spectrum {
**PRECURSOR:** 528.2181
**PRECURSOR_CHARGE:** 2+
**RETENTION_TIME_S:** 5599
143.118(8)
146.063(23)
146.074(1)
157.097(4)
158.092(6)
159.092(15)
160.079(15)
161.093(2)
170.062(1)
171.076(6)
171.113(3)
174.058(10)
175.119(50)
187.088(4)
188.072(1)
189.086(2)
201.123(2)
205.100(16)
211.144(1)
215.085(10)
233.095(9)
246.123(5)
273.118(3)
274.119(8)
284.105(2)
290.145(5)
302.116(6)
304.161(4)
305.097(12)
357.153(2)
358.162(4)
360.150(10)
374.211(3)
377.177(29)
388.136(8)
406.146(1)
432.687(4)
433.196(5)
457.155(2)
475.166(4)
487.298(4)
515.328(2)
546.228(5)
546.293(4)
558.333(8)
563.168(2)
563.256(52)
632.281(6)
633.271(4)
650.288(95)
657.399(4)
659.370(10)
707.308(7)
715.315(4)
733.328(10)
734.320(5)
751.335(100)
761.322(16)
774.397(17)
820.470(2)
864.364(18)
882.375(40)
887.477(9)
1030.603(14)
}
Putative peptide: [Acetyl]-MMTSWSDR
Confidence: 99%
Modifications: acetylation on the N-terminus
Monoisotopic mass: 1054.4212 Da
Mass error: +0.4 ppm
Bonds covered: 7 of 7
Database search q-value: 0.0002
Residues the ladder does not order: none
Matched peaks:
175.119,y1 +R
290.145,y2 +D
377.177,y3 +S
563.256,y4 +W
650.288,y5 +S
751.335,y6 +T
882.375,y7 +M
174.058,b1 +[Acetyl]-M
305.097,b2 +M
406.146,b3 +T
158.092,y1-NH3
273.118,y2-NH3
360.150,y3-NH3
546.228,y4-NH3
632.281,y5-H2O
733.328,y6-H2O
864.364,y7-H2O
432.687,y7-H2O++
388.136,b3-H2O
475.166,b4-H2O
146.063,a1
161.093,internal TS-CO
171.076,internal TS-H2O
189.086,internal TS
205.100,internal MT-CO
215.085,internal MT-H2O
233.095,internal MT
246.123,internal SW-CO
274.119,internal SW
159.092,immonium W

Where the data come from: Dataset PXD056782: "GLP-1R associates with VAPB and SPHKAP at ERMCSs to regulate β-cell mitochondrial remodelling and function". In terms of species, the sample is from Rattus norvegicus. Enzymatic digestion was performed using trypsin. Mass spectrometer Q Exactive, fragmentation HCD.